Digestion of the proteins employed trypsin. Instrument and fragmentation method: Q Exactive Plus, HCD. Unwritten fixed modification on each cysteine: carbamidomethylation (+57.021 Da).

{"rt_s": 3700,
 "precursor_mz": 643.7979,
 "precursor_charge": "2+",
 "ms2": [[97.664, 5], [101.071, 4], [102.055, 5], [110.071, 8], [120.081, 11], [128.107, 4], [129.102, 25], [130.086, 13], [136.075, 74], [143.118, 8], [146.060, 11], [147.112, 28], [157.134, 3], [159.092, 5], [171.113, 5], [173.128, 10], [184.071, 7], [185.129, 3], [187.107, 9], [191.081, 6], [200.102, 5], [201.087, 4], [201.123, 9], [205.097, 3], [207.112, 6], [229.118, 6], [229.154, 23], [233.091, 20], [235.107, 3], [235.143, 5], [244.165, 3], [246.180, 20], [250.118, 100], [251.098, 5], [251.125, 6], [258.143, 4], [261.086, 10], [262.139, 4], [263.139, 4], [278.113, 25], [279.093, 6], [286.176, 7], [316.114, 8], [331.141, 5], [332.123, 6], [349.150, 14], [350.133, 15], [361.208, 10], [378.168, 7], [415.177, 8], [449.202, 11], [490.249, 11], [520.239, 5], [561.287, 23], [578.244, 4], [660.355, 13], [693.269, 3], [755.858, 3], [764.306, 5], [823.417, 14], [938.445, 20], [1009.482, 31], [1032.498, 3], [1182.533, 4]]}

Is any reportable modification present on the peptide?
The answer is no.

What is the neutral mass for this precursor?
Mass (neutral) 1285.581 Da, computed as (m/z − 1.00728) × 2.

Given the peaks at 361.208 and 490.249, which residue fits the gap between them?
They sit 129.041 apart, and that matches glutamate (E) (residue mass 129.043).

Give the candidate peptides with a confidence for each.
NYADYVAEDVK, firm

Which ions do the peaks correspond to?
102.055 = E immonium, 129.102 = y1-18, 130.086 = y1-17, 136.075 = Y immonium, 143.118 = VA-28 internal, 147.112 = y1, 171.113 = VA internal, 201.087 = AE internal, 207.112 = YA-28 internal, 229.154 = y2-17, 235.107 = YA internal, 235.143 = YV-28 internal, 246.180 = y2, 250.118 = a2, 261.086 = b2-17, 263.139 = YV internal, 278.113 = b2, 316.114 = AED internal, 331.141 = b3-18, 332.123 = b3-17, 349.150 = b3, 350.133 = YAD internal, 361.208 = y3, 378.168 = DYV internal, 449.202 = ADYV internal, 490.249 = y4, 561.287 = y5, 660.355 = y6, 823.417 = y7, 938.445 = y8, 1009.482 = y9

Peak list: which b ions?
b2 and b3.